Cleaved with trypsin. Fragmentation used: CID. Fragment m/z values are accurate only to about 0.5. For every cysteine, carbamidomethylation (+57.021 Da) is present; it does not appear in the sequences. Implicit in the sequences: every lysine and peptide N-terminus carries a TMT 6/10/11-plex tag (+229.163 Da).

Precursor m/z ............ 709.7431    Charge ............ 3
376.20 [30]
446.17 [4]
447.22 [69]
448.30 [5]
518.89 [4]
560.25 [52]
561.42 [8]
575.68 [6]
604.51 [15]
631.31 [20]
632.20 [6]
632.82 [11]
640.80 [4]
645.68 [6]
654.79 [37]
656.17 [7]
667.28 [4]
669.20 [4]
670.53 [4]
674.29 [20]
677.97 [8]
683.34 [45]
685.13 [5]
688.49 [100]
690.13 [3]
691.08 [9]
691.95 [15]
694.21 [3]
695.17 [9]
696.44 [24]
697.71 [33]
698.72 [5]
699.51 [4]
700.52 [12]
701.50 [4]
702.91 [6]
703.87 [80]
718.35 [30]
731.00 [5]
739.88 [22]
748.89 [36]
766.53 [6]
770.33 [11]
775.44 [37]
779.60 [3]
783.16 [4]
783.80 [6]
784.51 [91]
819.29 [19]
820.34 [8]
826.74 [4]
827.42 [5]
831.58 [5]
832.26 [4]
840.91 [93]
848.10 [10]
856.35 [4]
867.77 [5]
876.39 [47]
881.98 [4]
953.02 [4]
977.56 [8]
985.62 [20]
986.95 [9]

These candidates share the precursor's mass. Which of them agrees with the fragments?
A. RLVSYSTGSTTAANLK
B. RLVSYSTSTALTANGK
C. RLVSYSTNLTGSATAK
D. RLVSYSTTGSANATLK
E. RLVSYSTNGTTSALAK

RLVSYSTNGTTSALAK, candidate E. How many b and y ions match? 9 for A, 7 for B, 12 for C, 8 for D and 18 for E.

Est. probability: 99%
Assignments:
y1 +K: 376.20
y2 +A: 447.22
y3 +L: 560.25
y4 +A: 631.31
y5 +S: 718.35
y6 +T: 819.29
y8 +GT: 977.56
b8^2: 575.68
b9^2 +G: 604.51
b10^2 +T: 654.79
b12^2 +TS: 748.89
b13^2 +A: 784.51
b14^2 +L: 840.91
b15^2 +A: 876.39
b11-18^2: 696.44
b12-18^2: 739.88
b13-18^2: 775.44
p-18^3: 703.87
y2+i: 448.30
y3+i: 561.42
y4+i: 632.20
y6+i: 820.34